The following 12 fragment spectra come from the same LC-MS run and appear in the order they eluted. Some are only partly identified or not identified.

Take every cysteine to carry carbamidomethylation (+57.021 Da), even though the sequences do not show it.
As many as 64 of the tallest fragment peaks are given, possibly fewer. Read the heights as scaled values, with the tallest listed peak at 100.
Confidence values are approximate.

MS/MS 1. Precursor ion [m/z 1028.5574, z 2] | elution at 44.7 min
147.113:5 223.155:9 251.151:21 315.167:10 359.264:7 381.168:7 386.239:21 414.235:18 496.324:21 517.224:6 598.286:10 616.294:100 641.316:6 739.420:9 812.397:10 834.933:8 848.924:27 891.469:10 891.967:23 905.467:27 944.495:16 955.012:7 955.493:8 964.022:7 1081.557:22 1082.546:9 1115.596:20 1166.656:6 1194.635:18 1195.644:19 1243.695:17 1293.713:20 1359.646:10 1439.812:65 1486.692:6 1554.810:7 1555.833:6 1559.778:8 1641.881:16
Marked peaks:
147.113 y1 +K
359.264 y3 +LV
496.324 y4 +H
739.420 y6 +GW
1115.596 y9 +TQF
1243.695 y10 +K
1439.812 y12 +PV
1641.881 y14 +SD
964.022 y17++ +GEV
315.167 b3 +KGE
414.235 b4 +V
616.294 b6 +SD
1559.778 b14
848.924 b15++ +H
905.467 b16++ +L
955.012 b17++ +V
955.493 y17-NH3++
598.286 b6-H2O
386.239 a4
223.155 internal HL-CO
251.151 internal HL
381.168 internal GWH
Suggested sequence: KGEVSDPVKTQFGWHLVK via the M+1 peak, secure, 99%
Modifications: none
Elemental formula: C95H147N25O26
Backbone bonds with an ion: 11 of 17
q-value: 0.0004

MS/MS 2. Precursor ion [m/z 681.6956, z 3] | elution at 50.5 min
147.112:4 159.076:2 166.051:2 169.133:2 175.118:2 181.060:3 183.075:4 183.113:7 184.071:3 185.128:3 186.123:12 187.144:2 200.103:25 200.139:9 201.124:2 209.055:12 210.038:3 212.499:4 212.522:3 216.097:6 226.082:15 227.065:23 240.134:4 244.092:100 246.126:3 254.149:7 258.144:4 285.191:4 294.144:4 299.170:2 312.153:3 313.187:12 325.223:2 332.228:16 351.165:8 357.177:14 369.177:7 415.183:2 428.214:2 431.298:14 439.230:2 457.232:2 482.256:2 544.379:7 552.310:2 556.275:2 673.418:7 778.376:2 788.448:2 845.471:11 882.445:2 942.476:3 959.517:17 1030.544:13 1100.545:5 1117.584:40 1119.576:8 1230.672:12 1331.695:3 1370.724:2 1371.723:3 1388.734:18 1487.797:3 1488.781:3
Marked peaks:
147.112 y1 +K
332.228 y3 +GK
431.298 y4 +V
673.418 y6 +E(+14.02)V
788.448 y7 +D
845.471 y8 +G
959.517 y9 +N
1030.544 y10 +A
1117.584 y11 +S
1230.672 y12 +I
1388.734 y14 +GT
1487.797 y15 +V
244.092 b2 +DQ
357.177 b3 +I
428.214 b4 +A
556.275 b5 +Q
942.476 y9-NH3
1100.545 y11-NH3
1370.724 y14-H2O
1371.723 y14-NH3
226.082 b2-H2O
227.065 b2-NH3
216.097 a2
159.076 internal GT
183.113 internal IS-H2O
185.128 internal IA
186.123 internal GK
200.103 internal AQ
201.124 internal IS
240.134 internal VGT-H2O
258.144 internal VGT
285.191 internal VGK
299.170 internal AQV
313.187 internal QIA
415.183 internal GDE(+14.02)V
457.232 internal DE(+14.02)VV
Suggested sequence: DQIAQVGTISANGDE(+14.02)VVGKK, uncertain, 50%; or anything else, uncertain, 50%

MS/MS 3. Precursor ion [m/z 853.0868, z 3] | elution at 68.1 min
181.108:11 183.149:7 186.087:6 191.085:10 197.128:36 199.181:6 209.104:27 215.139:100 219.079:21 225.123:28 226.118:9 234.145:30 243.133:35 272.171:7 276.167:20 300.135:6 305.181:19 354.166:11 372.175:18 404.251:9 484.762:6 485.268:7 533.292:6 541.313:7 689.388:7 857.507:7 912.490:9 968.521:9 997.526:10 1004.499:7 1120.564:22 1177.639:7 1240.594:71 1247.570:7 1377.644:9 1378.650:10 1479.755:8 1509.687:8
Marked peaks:
234.145 y2 +SK
305.181 y3 +A
404.251 y4 +V
533.292 y5 +E
1177.639 y11
243.133 b2 +EI
372.175 b3 +E
485.268 b4 +L
1004.499 b8
1247.570 b10 +EN
857.507 y8-CH4SO
225.123 b2-H2O
354.166 b3-H2O
215.139 a2
Suggested sequence: EIELEDKFENMGAQM(+15.99)LKEVASK via the M+2 peak, favoured, 80%; or EIELEDKFENM(+15.99)GAQMLKEVASK via the M+2 peak, outside chance, 10%
Too few site-determining ions to place the modification firmly.

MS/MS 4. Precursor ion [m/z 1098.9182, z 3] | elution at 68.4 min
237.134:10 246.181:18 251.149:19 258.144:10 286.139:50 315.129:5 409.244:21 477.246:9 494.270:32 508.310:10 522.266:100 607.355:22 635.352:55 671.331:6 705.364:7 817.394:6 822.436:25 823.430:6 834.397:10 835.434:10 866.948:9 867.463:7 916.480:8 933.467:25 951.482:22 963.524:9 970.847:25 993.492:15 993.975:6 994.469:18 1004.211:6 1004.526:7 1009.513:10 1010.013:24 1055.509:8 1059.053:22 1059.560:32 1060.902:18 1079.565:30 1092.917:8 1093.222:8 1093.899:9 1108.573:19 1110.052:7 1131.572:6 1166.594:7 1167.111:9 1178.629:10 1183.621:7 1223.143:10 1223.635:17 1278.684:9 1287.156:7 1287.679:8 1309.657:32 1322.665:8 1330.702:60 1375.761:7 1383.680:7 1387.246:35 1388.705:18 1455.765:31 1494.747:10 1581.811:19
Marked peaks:
246.181 y2 +VK
409.244 y3 +Y
508.310 y4 +V
822.436 y7 +GQE
951.482 y8 +E
1079.565 y9 +K
1166.594 y21++
1223.143 y22++ +L
1330.702 y24++ +SQ
1387.246 y25++ +I
1455.765 y26++ +H
286.139 b3 +DGL
522.266 b5 +VH
635.352 b6 +I
963.524 b9 +SQL
1178.629 b11 +SQ
866.948 b16++
916.480 b17++ +V
1009.513 b19++ +GE
1059.053 b20++ +V
1108.573 b21++ +V
933.467 y8-H2O
823.430 y15-H2O++
1278.684 y23-NH3++
258.144 a3
494.270 a5
607.355 a6
1092.917 precursor-H2O+++
1093.222 precursor-NH3+++
237.134 internal VH
251.149 internal HI
315.129 internal EGQ
1059.560 b20++ isotope
1223.635 y22++ isotope
Suggested sequence: DGLVHISQLSQGRPE(+14.02)TVGEVVKEGQEVYVK, uncertain, 45%; or DGLVHISQLSQGR(+14.02)PETVGEVVKEGQEVYVK, uncertain, 40%; or anything else, outside chance, 15%
Too few site-determining ions to place the modification firmly.

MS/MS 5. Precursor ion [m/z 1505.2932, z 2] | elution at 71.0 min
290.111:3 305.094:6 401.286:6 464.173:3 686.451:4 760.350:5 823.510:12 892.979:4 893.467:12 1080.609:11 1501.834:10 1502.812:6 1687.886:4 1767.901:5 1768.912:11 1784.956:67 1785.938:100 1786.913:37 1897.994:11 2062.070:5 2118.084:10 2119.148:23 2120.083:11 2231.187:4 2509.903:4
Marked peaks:
401.286 y3 +LIR
686.451 y6 +SVV
823.510 y7 +H
1080.609 y9 +QE
1501.834 y13
1687.886 y15 +GE
1784.956 y16 +P
892.979 y16++
1897.994 y17 +I
2118.084 y19 +GY
2231.187 y20 +I
1767.901 y16-NH3
760.350 b7-NH3
464.173 internal NGYE
1768.912 y16-NH3 isotope
Suggested sequence: LTNGYEVIGYIPGEGHNLQEHSVVLIR via the M+2 peak, probable, 85%; or LTN(+0.98)GYEVIGYIPGEGHNLQEHSVVLIR via the M+1 peak, outside chance, 5%
A deamidated peptide is hard to tell from a heavier isotope of the unmodified one.
Modifications: none
Elemental formula: C135H211N37O41
Backbone bonds with an ion: 10 of 26
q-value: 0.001

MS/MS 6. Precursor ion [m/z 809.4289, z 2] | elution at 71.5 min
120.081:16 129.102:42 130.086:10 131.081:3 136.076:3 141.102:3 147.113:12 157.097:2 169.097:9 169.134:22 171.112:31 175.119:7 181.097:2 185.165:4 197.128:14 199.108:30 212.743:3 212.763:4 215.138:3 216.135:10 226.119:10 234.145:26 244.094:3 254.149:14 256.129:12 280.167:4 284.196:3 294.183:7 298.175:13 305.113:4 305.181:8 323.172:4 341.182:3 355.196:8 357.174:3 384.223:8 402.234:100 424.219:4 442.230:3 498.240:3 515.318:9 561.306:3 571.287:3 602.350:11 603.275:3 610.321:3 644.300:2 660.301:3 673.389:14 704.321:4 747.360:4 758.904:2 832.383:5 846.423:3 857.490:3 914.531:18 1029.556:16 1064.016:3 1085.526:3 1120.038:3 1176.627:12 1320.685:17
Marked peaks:
147.113 y1 +K
234.145 y2 +S
305.181 y3 +A
402.234 y4 +P
515.318 y5 +L
602.350 y6 +S
673.389 y7 +A
914.531 y10 +GAL
1029.556 y11 +N(+0.98)
1176.627 y12 +F
1320.685 y14 +GS
758.904 y16++ +PV
199.108 b2 +TP
298.175 b3 +V
355.196 b4 +G
442.230 b5 +S
704.321 b7 +FN(+0.98)
832.383 b9 +GA
129.102 y1-H2O
130.086 y1-NH3
216.135 y2-H2O
384.223 y4-H2O
181.097 b2-H2O
280.167 b3-H2O
424.219 b5-H2O
571.287 b6-H2O
1085.526 b12-H2O
171.112 a2
141.102 internal PA-CO
157.097 internal VG
169.097 internal PA
169.134 internal PV-CO
197.128 internal PV
244.094 internal N(+0.98)GA
254.149 internal PVG
256.129 internal PAS
341.182 internal PVGS
357.174 internal N(+0.98)GAL
603.275 internal PVGSFN(+0.98)
120.081 imm. F
Suggested sequence: TPVGSFN(+0.98)GALASLPASK, secure, 99%
Modifications: deamidation on N7
Elemental formula: C72H116N18O24
Backbone bonds with an ion: 15 of 16
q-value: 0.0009

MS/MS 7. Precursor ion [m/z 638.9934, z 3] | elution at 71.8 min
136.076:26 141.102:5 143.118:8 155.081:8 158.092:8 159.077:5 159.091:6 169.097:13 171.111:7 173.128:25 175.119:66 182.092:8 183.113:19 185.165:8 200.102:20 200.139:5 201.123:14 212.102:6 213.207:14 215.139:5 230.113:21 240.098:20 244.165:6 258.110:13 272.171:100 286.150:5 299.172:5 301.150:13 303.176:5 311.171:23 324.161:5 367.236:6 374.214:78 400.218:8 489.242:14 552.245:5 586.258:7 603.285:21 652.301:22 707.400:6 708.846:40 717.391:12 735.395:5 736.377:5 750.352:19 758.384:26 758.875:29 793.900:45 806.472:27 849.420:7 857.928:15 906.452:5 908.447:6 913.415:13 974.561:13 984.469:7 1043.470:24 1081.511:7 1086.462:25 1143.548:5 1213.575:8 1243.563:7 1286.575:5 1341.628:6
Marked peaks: none made
Suggested sequence: unidentified

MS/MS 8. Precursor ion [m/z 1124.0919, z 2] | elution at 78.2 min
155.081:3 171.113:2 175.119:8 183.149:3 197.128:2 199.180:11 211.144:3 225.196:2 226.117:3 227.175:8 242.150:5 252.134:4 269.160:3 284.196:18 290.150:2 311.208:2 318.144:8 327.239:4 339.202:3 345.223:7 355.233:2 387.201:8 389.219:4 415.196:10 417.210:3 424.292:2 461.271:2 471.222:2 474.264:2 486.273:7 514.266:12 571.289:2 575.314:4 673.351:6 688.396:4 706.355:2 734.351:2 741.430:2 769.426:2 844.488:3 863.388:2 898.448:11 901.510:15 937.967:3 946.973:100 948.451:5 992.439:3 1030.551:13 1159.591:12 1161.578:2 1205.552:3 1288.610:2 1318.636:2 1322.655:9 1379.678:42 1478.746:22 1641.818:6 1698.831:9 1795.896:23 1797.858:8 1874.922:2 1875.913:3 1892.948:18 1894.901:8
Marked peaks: none made
Suggested sequence: unknown

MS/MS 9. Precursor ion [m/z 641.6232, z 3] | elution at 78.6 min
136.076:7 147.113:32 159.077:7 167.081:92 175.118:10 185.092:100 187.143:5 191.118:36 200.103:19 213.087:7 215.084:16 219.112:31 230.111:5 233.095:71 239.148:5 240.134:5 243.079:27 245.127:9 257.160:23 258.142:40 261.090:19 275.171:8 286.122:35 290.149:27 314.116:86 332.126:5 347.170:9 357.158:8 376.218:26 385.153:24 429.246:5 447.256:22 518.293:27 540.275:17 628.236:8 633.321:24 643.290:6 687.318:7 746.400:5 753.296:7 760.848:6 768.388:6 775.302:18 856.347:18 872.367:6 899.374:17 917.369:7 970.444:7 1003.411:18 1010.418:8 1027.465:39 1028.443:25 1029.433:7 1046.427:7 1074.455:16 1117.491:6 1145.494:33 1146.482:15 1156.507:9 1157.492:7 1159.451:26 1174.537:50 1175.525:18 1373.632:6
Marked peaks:
147.113 y1 +K
275.171 y2 +Q
376.218 y3 +T
447.256 y4 +A
518.293 y5 +A
633.321 y6 +D
746.400 y7 +L
970.444 y9 +SD(+21.98)
1027.465 y10 +G
1174.537 y11 +F
1373.632 y13 +AQ
687.318 y13++
760.848 y14++ +F
261.090 b2 +EM
332.126 b3 +A
257.160 y2-H2O
258.142 y2-NH3
429.246 y4-H2O
643.290 y12-NH3++
243.079 b2-H2O
314.116 b3-H2O
385.153 b4-H2O
1159.451 b11-H2O
233.095 a2
191.118 internal AF-CO
200.103 internal AQ
219.112 internal AF
230.111 internal TQ
290.149 internal AAF
347.170 internal FAQ
Suggested sequence: EMAAFAQFGSDLDAATQK plus a sodium ion in place of a proton (+21.982 Da), site not determined, probable, 90%

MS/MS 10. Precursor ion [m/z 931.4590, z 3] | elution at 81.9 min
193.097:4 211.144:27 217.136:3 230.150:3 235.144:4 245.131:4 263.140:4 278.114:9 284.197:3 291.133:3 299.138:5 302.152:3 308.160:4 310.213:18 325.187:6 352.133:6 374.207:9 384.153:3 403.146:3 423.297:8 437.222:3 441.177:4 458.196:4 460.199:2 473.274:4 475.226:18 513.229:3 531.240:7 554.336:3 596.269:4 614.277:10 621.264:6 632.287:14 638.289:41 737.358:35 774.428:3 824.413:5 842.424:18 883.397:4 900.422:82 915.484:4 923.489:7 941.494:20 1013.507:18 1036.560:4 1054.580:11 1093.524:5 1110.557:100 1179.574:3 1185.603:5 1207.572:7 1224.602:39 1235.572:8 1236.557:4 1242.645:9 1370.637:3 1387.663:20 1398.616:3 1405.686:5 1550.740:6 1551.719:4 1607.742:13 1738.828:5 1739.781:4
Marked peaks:
475.226 y4
638.289 y5 +Y
737.358 y6 +V
900.422 y7 +Y
1013.507 y8 +I
1110.557 y9 +P
1224.602 y10 +N
1387.663 y11 +Y
1550.740 y12 +Y
1607.742 y13 +G
842.424 b8
941.494 b9 +V
1054.580 b10 +L
1242.645 b12 +MG
458.196 y4-NH3
621.264 y5-NH3
883.397 y7-NH3
1093.524 y9-NH3
1207.572 y10-NH3
1370.637 y11-NH3
824.413 b8-H2O
923.489 b9-H2O
1036.560 b10-H2O
1179.574 b21-NH3++
211.144 internal PI
217.136 internal LM-CO
235.144 internal YV-CO
245.131 internal LM
263.140 internal YV
278.114 internal YN
302.152 internal LMG
325.187 internal NPI
352.133 internal MGY
374.207 internal PIY
384.153 internal GYY
403.146 internal DDAT
441.177 internal YYN
473.274 internal PIYV
Suggested sequence: AK(+14.02)DDATP(+15.99)IVLMGYYNPIYVYGNER, uncertain, 40%; or anything else, uncertain, 60%

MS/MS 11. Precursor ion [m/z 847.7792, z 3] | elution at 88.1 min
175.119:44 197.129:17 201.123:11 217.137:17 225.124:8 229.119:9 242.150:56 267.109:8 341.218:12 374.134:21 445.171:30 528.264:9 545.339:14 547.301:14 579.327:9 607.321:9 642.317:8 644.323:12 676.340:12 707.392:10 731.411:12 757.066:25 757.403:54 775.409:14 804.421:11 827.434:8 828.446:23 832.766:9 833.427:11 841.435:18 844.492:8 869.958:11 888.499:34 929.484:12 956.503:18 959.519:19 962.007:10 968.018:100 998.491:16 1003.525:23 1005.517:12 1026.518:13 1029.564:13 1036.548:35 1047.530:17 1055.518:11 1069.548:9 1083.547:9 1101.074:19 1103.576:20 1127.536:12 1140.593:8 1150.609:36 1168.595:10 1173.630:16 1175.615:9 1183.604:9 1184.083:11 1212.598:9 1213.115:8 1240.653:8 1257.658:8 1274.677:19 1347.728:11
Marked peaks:
175.119 y1 +R
547.301 y4 +QMI
676.340 y5 +E
775.409 y6 +V
888.499 y7 +L
1003.525 y8 +D
1173.630 y10 +GI
1274.677 y11 +T
869.958 y15++
968.018 y17++ +PV
1036.548 y18++ +H
1101.074 y19++ +E
1150.609 y20++ +V
242.150 b2 +LQ
341.218 b3 +V
607.321 b5 +EH
1055.518 b9
528.264 b9++
1168.595 b10 +L
827.434 b15++
757.403 y6-H2O
1257.658 y11-NH3
225.124 b2-NH3
1175.615 b21-NH3++
579.327 a5
197.129 internal PV
201.123 internal VT
229.119 internal VE
267.109 internal EH
Suggested sequence: LQVEHPVTELVTGIDLVEQMIR with a sodium ion in place of a proton (+21.982 Da) (unlocalised), probable, 90%

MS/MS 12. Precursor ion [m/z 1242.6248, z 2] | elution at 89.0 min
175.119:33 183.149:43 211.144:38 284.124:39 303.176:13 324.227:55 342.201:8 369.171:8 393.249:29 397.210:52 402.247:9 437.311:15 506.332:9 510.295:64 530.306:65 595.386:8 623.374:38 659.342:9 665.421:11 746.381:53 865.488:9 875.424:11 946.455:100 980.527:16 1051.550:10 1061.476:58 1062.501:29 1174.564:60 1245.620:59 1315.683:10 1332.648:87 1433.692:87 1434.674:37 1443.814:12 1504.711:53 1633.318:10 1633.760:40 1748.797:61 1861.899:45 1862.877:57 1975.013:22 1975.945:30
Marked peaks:
175.119 y1 +R
303.176 y2 +Q
402.247 y3 +V
530.306 y5 +GA
659.342 y6 +E
746.381 y7 +S
875.424 y8 +E
946.455 y9 +A
1061.476 y10 +D
1174.564 y11 +L
1245.620 y12 +A
1332.648 y13 +S
1433.692 y14 +T
1504.711 y15 +A
1633.760 y16 +E
1748.797 y17 +D
1861.899 y18 +L
284.124 b3 +N(+0.98)AP
397.210 b4 +I
510.295 b5 +L
623.374 b6 +L
980.527 b9 +LDE
1051.550 b10 +A
183.149 internal PI-CO
211.144 internal PI
324.227 internal PIL
342.201 internal LLD
437.311 internal PILL
665.421 internal PILLLD
Suggested sequence: N(+0.98)APILLLDEATSALDAESEGAVQR, secure, 98%
Modifications: deamidation on N1
Elemental formula: C105H174N28O41
Backbone bonds with an ion: 20 of 23
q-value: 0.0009

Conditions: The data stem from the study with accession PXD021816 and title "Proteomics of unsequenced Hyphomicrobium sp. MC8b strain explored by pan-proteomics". The sample was taken from Hyphomicrobium sp. MC8b. Cell pellets lysed in LDS buffer with bead beating; short SDS-PAGE, single gel band in-gel trypsin digestion; nanoLC C18 90-min gradient on Q Exactive HF, Top20 data-dependent HCD, label-free quantification. Experimental condition: strain: MC8b; material: cells; medium: mineral minimal medium; time: exponential phase; genome: PRJEB40967. Proteolytic enzyme: trypsin. Instrument: Q Exactive HF.